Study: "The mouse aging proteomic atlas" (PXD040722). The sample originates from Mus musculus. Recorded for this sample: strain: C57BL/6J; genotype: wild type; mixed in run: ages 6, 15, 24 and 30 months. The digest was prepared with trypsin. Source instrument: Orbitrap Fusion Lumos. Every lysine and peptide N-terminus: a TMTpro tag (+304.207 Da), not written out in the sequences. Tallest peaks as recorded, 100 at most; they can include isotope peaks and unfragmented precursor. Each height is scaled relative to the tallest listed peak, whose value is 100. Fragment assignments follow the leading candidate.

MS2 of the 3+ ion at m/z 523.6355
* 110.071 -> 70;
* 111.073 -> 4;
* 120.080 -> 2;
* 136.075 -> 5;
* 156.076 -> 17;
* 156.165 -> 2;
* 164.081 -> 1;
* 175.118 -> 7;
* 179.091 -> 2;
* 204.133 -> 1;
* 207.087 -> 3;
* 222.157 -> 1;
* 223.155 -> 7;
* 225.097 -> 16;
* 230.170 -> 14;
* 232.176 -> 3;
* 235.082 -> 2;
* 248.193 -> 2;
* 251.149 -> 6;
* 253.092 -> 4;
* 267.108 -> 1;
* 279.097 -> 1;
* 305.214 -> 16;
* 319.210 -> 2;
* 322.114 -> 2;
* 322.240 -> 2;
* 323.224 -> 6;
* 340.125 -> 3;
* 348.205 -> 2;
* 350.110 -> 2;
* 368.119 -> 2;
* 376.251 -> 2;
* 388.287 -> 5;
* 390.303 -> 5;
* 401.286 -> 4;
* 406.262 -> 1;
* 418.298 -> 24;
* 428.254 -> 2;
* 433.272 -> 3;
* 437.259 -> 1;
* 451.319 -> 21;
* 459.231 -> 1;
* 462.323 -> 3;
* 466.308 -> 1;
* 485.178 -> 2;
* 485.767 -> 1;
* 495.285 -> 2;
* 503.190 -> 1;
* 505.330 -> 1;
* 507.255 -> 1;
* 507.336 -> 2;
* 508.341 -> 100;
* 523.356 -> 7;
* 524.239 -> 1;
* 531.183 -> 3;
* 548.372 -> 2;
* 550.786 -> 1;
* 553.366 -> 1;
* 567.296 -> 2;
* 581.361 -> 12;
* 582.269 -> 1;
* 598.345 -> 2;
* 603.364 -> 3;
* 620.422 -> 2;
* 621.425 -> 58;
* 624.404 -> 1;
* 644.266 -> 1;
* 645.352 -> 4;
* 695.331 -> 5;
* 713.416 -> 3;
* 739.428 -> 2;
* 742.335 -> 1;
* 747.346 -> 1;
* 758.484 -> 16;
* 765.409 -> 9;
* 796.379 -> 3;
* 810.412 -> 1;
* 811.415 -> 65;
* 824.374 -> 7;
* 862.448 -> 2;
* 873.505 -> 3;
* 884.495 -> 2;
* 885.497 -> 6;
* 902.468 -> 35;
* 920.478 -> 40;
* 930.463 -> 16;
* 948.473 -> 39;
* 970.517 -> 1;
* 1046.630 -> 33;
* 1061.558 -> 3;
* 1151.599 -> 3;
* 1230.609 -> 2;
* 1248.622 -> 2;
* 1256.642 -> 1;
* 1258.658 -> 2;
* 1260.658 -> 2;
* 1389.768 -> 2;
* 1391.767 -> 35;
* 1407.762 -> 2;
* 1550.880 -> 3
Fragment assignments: 508.341 is y2; 110.071 is Imm-H; 811.415 is b4; 621.425 is y3; 920.478 is a5; 948.473 is b5; 418.298 is b1; 451.319 is y1; 305.214 is whole tag; 225.097 is int(N(deam)H-CO); 758.484 is y4; 930.463 is b5-H2O; 581.361 is b2; 223.155 is int(HL-CO); 251.149 is int(HL); 136.075 is Imm-Y; 390.303 is a1; 253.092 is int(N(deam)H); 111.073 is Imm-H iso1; 1151.599 is y7; 531.183 is int(YDN(deam)H); 1061.558 is b6; 873.505 is y5; 368.119 is int(DN(deam)H); 567.296 is y7-H2O++; 437.259 is y5++; 485.767 is y6-H2O++; 279.097 is int(YD); 553.366 is a2; 550.786 is b7-H2O++
Possible sequences:
* LYDN(deam)HLGK	0.99
Modifications: deamidation on N4
Molecular formula: C59[13C]14H115N13[15N]4O20
Precursor error: -0.6 ppm
Bond coverage: 7 of 7
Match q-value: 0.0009